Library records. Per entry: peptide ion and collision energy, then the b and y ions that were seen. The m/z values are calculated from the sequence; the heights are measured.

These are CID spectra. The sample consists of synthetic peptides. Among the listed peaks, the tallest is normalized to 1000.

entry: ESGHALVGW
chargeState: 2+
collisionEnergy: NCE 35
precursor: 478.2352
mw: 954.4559
data:
  205.0972: 350  # y1+
  206.0848: 30  # b4++
  217.0819: 20  # b2+
  262.1186: 1000  # y2+
  361.1870: 240  # y3+
  370.1979: 10  # y7++
  411.1623: 20  # b4+
  413.7140: 20  # y8++
  545.3082: 20  # y5+
  595.2834: 170  # b6+
  694.3519: 500  # b7+
  739.3886: 10  # y7+
  751.3734: 220  # b8+
  826.4206: 10  # y8+

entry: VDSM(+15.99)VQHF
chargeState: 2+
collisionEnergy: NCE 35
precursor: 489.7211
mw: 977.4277
data:
  166.0863: 90  # y1+
  215.1026: 330  # b2+
  302.1347: 60  # b3+
  303.1452: 330  # y2+
  339.1574: 40  # y5++
  382.6734: 360  # y6++
  407.1816: 220  # b7++
  431.2037: 430  # y3+
  440.1869: 130  # y7++
  449.1701: 270  # b4+
  530.2722: 370  # y4+
  548.2385: 140  # b5+
  676.2971: 140  # b6+
  677.3076: 140  # y5+
  764.3396: 1000  # y6+
  813.3560: 70  # b7+
  879.3665: 220  # y7+

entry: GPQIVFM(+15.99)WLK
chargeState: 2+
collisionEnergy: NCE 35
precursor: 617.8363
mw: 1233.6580
data:
  260.1969: 108  # y2+
  283.1401: 108  # b3+
  370.6936: 62  # y5++
  396.2242: 308  # b4+
  446.2762: 277  # y3+
  476.7699: 138  # y7++
  495.2926: 508  # b5+
  540.7991: 169  # y8++
  589.3256: 646  # y9++
  593.3116: 292  # y4+
  642.3610: 123  # b6+
  740.3800: 1000  # y5+
  789.3964: 185  # b7+
  839.4484: 831  # y6+
  952.5325: 415  # y7+
  975.4757: 138  # b8+
  1080.5911: 62  # y8+
  1088.5597: 677  # b9+

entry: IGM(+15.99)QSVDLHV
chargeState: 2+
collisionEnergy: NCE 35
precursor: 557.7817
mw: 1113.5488
data:
  255.1452: 138  # y2+
  318.1482: 138  # b3+
  335.1819: 34  # y6++
  368.2292: 517  # y3+
  399.2112: 34  # y7++
  446.2068: 138  # b4+
  472.7289: 793  # y8++
  483.2562: 552  # y4+
  499.2422: 1000  # b9++
  501.2397: 241  # y9++
  533.2388: 103  # b5+
  582.3246: 241  # y5+
  632.3073: 138  # b6+
  669.3566: 517  # y6+
  747.3342: 483  # b7+
  797.4152: 345  # y7+
  860.4182: 172  # b8+
  944.4506: 69  # y8+
  1001.4720: 207  # y9+

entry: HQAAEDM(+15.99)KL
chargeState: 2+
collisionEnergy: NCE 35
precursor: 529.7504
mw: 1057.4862
data:
  260.1969: 115  # y2+
  266.1248: 423  # b2+
  337.1619: 154  # b3+
  407.2323: 961  # y3+
  408.1990: 269  # b4+
  461.2209: 77  # y8++
  464.2031: 577  # b8++
  522.2592: 231  # y4+
  537.2416: 38  # b5+
  651.3018: 38  # y5+
  652.2686: 1000  # b6+
  722.3389: 115  # y6+
  793.3760: 885  # y7+
  799.3040: 577  # b7+
  921.4346: 154  # y8+
  927.3989: 77  # b8+

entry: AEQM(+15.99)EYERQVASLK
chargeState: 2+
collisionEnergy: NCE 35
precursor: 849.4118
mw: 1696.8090
data:
  347.2289: 250  # y3+
  418.2660: 250  # y4+
  640.7824: 250  # b10++
  749.3719: 1000  # y12++
  801.4941: 750  # y7+
  1093.6000: 250  # y9+
  1280.5576: 750  # b10+
  1351.5947: 500  # b11+
  1551.7108: 250  # b13+

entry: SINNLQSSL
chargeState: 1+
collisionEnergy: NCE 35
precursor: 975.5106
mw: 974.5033
data:
  315.1663: 20  # b3+
  429.2092: 90  # b4+
  434.2245: 180  # y4+
  542.2933: 1000  # b5+
  547.3086: 140  # y5+
  661.3515: 110  # y6+
  670.3519: 620  # b6+
  757.3839: 580  # b7+
  775.3945: 420  # y7+
  844.4159: 870  # b8+
  888.4785: 10  # y8+

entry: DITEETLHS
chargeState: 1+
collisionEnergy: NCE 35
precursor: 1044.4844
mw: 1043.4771
data:
  356.1928: 30  # y3+
  457.2405: 60  # y4+
  459.2086: 30  # b4+
  586.2831: 40  # y5+
  588.2512: 50  # b5+
  689.2988: 170  # b6+
  715.3257: 50  # y6+
  802.3829: 160  # b7+
  816.3734: 120  # y7+
  929.4575: 180  # y8+
  939.4418: 1000  # b8+